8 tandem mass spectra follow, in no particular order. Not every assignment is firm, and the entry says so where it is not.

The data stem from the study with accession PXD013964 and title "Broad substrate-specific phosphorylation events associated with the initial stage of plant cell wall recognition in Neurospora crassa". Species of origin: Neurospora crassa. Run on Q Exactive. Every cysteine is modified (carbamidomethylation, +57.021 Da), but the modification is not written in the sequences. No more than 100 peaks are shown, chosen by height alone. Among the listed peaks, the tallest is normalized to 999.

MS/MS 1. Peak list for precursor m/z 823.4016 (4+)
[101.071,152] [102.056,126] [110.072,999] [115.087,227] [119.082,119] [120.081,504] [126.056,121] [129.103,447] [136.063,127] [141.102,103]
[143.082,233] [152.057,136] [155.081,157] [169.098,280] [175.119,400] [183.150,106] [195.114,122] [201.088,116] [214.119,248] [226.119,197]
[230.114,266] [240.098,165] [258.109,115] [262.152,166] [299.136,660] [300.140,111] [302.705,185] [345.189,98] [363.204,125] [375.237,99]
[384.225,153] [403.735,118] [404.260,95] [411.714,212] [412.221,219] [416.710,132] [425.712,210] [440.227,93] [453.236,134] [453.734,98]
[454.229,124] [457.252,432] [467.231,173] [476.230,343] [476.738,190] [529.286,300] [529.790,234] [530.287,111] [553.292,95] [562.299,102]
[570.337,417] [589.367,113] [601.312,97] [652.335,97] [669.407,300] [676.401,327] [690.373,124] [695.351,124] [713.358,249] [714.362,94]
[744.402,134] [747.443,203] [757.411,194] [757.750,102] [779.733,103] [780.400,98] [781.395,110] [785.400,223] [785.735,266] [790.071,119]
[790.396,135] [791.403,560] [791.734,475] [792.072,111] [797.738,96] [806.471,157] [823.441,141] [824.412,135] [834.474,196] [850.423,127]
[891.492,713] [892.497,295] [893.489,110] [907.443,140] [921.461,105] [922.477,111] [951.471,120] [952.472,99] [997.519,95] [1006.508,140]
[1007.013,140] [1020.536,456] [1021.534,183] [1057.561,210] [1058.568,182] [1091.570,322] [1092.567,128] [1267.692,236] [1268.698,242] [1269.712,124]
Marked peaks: nothing assigned
Peptide call: unassigned

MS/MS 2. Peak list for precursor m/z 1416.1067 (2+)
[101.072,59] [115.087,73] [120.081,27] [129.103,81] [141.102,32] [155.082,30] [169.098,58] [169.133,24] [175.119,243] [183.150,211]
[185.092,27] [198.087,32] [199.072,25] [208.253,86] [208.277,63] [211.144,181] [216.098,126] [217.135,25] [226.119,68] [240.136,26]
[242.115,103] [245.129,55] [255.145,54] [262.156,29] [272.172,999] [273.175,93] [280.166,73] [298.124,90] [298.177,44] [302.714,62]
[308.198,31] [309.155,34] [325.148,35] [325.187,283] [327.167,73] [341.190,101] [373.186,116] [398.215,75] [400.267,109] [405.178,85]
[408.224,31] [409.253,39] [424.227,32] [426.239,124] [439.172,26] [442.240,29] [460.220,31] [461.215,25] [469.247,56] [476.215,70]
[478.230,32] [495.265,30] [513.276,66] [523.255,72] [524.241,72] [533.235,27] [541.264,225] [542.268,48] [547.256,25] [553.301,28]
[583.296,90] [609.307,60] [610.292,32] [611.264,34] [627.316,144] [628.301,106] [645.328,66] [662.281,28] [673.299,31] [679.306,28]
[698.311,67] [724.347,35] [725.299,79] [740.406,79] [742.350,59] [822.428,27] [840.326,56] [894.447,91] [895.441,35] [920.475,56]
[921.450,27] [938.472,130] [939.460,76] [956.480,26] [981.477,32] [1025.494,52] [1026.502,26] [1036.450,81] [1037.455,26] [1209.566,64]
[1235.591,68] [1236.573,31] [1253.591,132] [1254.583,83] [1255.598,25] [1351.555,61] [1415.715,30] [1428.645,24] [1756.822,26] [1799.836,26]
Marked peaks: nothing assigned
Peptide call: unassigned

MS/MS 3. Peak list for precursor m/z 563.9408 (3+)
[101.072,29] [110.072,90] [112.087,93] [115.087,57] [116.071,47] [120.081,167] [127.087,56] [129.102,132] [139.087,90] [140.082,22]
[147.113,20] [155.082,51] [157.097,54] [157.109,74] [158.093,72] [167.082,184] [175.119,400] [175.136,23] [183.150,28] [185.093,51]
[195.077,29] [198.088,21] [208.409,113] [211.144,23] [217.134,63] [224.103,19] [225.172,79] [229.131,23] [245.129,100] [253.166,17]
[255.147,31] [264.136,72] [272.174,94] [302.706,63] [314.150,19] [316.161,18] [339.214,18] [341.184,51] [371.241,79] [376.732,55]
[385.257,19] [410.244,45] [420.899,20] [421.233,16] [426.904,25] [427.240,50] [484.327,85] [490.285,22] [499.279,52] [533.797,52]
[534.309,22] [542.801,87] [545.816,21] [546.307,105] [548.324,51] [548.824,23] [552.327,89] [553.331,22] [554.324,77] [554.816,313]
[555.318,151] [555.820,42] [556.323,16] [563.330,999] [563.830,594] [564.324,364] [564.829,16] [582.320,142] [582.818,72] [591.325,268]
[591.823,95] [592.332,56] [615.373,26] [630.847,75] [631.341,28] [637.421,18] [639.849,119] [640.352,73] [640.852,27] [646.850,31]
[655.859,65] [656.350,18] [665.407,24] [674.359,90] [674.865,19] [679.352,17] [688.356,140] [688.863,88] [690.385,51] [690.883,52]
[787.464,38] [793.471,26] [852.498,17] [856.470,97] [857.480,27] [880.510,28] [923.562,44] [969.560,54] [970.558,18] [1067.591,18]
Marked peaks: 175.12: y1+ +R; 385.26: y3+ +PL; 376.73: y6++ +PNR; 499.28: y9++ +SAS; 542.80: y10++ +S; 591.33: y11++ +P; 639.85: y12++ +P; 426.90: y12+++; 245.13: b2+ +FP; 157.11: y1-H2O+; 158.09: y1-NH3+; 533.80: y10-H2O++; 582.32: y11-H2O++; 630.85: y12-H2O++; 674.36: y13-H3PO4++; 314.15: b3-H3PO4+; 217.13: a2+; 112.09: immonium R-NH3; 120.08: immonium F; 582.82: y11-H2O++ isotope; 591.82: y11++ isotope; 592.33: y11++ 2nd isotope; 631.34: y12-H2O++ isotope; 640.35: y12++ isotope; 640.85: y12++ 2nd isotope; 674.87: y13-H3PO4++ isotope
Peptide call: FPS[+79.9663]PPSSASPNRPLR
Certainty: strong, 90%
Formula: C71H113N22O24P | Intensity explained: 29%

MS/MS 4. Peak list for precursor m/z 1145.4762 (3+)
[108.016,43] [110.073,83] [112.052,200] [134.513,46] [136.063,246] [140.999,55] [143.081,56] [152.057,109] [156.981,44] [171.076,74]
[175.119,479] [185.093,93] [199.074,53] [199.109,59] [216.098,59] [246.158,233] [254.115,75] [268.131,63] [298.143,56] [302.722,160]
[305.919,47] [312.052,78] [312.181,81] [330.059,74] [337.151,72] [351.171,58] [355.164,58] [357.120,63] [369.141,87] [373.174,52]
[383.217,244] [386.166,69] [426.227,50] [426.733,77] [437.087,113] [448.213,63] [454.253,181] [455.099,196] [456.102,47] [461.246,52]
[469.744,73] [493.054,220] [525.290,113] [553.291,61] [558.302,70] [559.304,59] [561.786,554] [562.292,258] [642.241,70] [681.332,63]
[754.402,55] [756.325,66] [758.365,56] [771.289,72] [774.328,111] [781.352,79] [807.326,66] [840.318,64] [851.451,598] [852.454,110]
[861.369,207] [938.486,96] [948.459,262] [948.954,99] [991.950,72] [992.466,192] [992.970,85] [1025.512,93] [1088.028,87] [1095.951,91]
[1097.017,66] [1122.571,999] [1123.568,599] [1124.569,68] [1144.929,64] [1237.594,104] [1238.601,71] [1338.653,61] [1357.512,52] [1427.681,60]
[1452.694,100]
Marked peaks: nothing assigned
Peptide call: none found

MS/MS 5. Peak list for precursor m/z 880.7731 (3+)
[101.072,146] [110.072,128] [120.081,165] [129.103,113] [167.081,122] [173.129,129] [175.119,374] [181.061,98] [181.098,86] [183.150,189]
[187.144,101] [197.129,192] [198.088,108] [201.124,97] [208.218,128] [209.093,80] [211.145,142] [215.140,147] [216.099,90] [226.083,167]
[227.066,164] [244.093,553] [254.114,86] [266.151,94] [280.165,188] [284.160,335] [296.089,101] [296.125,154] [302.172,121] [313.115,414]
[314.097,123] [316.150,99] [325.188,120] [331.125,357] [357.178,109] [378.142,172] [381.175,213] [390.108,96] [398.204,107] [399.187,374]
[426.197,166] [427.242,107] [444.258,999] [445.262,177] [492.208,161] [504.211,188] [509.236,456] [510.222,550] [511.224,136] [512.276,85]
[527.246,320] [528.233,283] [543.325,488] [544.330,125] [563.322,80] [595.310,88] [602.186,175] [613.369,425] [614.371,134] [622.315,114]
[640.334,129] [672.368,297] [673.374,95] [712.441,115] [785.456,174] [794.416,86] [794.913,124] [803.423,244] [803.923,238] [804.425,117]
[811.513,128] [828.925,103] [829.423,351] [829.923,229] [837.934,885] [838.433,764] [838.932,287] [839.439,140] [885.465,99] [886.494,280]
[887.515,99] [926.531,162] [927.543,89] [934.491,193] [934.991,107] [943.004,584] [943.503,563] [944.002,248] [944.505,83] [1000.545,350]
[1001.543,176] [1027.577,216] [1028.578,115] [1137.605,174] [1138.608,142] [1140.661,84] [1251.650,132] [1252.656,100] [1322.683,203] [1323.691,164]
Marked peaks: 175.12: y1+ +R; 444.26: y4+ +PAT; 543.33: y5+ +V; 672.37: y6+ +E; 785.46: y7+ +I; 886.49: y8+ +T; 1000.55: y9+ +N; 1137.61: y10+ +H; 1251.65: y11+ +N; 1322.68: y12+ +A; 803.42: y15++ +PSV; 244.09: b2+ +QD; 331.13: b3+ +S; 794.42: y15-H2O++; 794.91: y15-NH3++; 837.93: y16-H3PO4++; 943.00: y18-H3PO4++; 226.08: b2-H2O+; 227.07: b2-NH3+; 313.12: b3-H2O+; 314.10: b3-NH3+; 426.20: b4-H2O+; 527.25: b5-H2O+; 528.23: b5-NH3+; 640.33: b6-H2O+; 828.93: b16-H3PO4++; 101.07: a1+; 216.10: a2+; 173.13: int. SL-CO; 183.15: int. IP-CO; 187.14: int. LT-CO; 197.13: int. VP; 201.12: int. SL; 211.15: int. IP; 215.14: int. LT; 266.15: int. PSV-H2O; 284.16: int. PSV; 302.17: int. SLT; 316.15: int. DSL; 378.14: int. PLS[+79.9663]; 110.07: immonium H; 445.26: y4+ isotope; 544.33: y5+ isotope; 673.37: y6+ isotope; 803.92: y15++ isotope; 804.43: y15++ 2nd isotope; 838.43: y16-H3PO4++ isotope; 838.93: y16-H3PO4++ 2nd isotope; 839.44: y16-H3PO4++ 3rd isotope; 943.50: y18-H3PO4++ isotope; 944.00: y18-H3PO4++ 2nd isotope; 944.51: y18-H3PO4++ 3rd isotope; 1001.54: y9+ isotope; 1138.61: y10+ isotope; 1252.66: y11+ isotope; 1323.69: y12+ isotope
Peptide call: QDSLTIPLS[+79.9663]PSVANHNTIEVPATR
Certainty: strong, 90%
Other possibilities: QDSLTIPLSPS[+79.9663]VANHNTIEVPATR - very weak, 5%
The doubt is over which residue is modified.
Formula: C110H183N32O41P | Intensity explained: 66%

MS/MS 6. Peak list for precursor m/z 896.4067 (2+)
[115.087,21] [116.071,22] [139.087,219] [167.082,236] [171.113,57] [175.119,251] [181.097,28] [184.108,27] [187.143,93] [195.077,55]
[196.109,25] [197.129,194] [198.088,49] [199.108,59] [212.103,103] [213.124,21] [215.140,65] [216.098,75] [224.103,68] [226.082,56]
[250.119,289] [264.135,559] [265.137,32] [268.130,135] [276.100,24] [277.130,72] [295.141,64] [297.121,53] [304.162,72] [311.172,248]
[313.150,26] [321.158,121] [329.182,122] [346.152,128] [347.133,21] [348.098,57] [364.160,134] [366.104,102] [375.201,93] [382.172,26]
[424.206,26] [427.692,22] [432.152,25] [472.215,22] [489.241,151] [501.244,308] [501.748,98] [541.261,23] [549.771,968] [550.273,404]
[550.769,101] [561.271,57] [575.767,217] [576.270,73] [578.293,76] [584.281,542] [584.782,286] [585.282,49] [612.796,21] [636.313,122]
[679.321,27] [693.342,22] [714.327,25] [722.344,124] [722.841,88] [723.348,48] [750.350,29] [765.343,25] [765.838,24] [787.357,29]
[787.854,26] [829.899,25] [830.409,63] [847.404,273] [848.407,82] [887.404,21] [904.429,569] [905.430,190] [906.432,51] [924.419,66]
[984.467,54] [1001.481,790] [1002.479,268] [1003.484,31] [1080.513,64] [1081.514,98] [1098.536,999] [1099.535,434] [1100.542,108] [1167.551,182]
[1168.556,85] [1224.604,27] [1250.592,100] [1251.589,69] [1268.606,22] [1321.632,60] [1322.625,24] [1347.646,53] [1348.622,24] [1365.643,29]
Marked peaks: 175.12: y1+ +R; 304.16: y2+ +E; 375.20: y3+ +A; 489.24: y4+ +N; 636.31: y5+ +F; 750.35: y6+ +N; 847.40: y7+ +P; 904.43: y8+ +G; 1001.48: y9+ +P; 501.24: y9++; 1098.54: y10+ +P; 549.77: y10++; 215.14: b2+ +LT; 329.18: b3+ +N; 472.22: y4-NH3+; 984.47: y9-NH3+; 1080.51: y10-H2O+; 1081.51: y10-NH3+; 541.26: y10-NH3++; 1167.55: y11-H3PO4+; 584.28: y11-H3PO4++; 1268.61: y12-H3PO4+; 1365.64: y13-H3PO4+; 197.13: b2-H2O+; 311.17: b3-H2O+; 187.14: a2+; 887.40: precursor-H2O++; 171.11: int. PT-CO; 181.10: int. PT-H2O; 184.11: int. NP-CO; 198.09: int. TN-H2O; 199.11: int. PT; 212.10: int. NP; 216.10: int. TN; 295.14: int. TNP-H2O; 313.15: int. TNP; 348.10: int. PTS[+79.9663]-H2O; 366.10: int. PTS[+79.9663]; 501.75: y9++ isotope; 550.27: y10++ isotope; 550.77: y10++ 2nd isotope; 584.78: y11-H3PO4++ isotope; 585.28: y11-H3PO4++ 2nd isotope; 848.41: y7+ isotope; 905.43: y8+ isotope; 906.43: y8+ 2nd isotope; 1002.48: y9+ isotope; 1003.48: y9+ 2nd isotope; 1099.54: y10+ isotope; 1100.54: y10+ 2nd isotope; 1168.56: y11-H3PO4+ isotope
Peptide call: LTNPTS[+79.9663]PPGPNFNAER
Certainty: strong, 95%
Other possibilities: LTNPT[+79.9663]SPPGPNFNAER - very weak, 5%
The doubt is over which residue is modified.
Formula: C74H115N22O28P | Intensity explained: 71%

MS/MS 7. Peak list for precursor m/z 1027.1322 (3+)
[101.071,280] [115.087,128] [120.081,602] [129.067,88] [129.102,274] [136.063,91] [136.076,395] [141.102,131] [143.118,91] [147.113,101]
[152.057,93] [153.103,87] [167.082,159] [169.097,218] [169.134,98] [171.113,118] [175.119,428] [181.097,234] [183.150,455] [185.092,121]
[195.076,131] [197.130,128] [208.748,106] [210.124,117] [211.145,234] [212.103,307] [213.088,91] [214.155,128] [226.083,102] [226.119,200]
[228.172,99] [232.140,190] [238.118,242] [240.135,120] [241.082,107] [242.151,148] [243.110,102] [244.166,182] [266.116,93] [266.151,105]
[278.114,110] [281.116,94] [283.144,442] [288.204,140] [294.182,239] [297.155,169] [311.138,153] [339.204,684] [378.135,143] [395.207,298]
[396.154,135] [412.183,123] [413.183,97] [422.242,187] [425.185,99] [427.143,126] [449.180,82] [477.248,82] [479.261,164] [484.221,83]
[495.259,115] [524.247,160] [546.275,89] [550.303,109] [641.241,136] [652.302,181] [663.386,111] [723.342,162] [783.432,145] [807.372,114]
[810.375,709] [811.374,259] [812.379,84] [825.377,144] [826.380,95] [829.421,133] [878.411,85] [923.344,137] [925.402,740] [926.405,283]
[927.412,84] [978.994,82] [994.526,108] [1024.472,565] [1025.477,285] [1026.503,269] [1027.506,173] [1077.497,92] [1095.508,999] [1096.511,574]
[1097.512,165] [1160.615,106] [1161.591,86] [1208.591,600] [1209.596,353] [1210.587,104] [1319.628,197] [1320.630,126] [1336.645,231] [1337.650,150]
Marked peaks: nothing assigned
Peptide call: no peptide assigned

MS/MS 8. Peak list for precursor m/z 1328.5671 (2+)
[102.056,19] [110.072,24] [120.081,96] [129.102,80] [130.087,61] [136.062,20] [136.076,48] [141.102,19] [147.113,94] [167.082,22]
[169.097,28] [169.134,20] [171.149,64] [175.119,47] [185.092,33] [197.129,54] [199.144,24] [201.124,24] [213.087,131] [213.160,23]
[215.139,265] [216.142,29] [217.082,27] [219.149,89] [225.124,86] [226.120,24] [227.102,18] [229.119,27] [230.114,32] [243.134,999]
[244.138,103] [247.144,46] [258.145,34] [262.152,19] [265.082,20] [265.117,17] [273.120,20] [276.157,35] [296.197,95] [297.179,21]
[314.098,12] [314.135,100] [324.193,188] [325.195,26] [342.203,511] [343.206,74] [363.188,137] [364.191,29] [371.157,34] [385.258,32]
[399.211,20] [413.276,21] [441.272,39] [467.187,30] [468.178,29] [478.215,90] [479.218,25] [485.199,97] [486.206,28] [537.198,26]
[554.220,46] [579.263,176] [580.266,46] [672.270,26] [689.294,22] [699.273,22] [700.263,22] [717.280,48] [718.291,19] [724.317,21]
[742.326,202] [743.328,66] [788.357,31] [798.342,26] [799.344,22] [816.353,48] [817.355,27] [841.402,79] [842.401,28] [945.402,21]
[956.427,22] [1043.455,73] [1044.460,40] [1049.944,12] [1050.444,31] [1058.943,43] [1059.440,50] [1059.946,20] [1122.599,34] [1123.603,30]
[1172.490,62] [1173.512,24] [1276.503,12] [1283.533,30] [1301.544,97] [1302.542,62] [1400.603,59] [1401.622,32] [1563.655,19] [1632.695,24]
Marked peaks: nothing assigned
Peptide call: no peptide assigned